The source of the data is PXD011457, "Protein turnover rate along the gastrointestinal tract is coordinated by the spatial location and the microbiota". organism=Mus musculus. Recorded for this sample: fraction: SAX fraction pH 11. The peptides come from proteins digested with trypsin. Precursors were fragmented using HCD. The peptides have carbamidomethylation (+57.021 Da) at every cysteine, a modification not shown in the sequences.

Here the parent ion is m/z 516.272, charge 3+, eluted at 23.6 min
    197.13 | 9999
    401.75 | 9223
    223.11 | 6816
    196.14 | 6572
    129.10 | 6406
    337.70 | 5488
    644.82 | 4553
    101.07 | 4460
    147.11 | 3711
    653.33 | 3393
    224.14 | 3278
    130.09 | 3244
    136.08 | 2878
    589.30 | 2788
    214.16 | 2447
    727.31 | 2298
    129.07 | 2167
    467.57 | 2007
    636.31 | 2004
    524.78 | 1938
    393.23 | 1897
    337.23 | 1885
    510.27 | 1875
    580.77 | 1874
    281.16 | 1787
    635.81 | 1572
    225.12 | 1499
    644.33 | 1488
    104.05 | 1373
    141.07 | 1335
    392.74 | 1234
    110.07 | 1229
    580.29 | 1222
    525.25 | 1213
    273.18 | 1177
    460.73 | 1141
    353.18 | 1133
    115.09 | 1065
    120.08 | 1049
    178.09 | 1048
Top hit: QLQEMDERRTIK (confidence 99%)
Calculated mass: 1545.7933 Da
Matched intensity: 54%
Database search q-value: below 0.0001
Source protein: Formin-binding protein 1-like (Fnbp1l, Q8K012)
Location: 214-225
Residues whose order the peaks leave open: Q1-L2, M5-D6, R8-I11
Fragment ions: y1 147.11, y5++ 337.23, y6++ 401.75, y8++ 524.78, y9++ 589.30, y10++ 653.33, y1-H2O 129.10, y1-NH3 130.09, y6-H2O++ 392.74, y6-NH3++ 393.23, y9-H2O++ 580.29, y10-H2O++ 644.33, y10-NH3++ 644.82, b2-H2O 224.14, b2-NH3 225.12, b3-NH3 353.18, b6-H2O 727.31, a1 101.07, a2 214.16, parent-H2O+++ 510.27, imm. M 104.05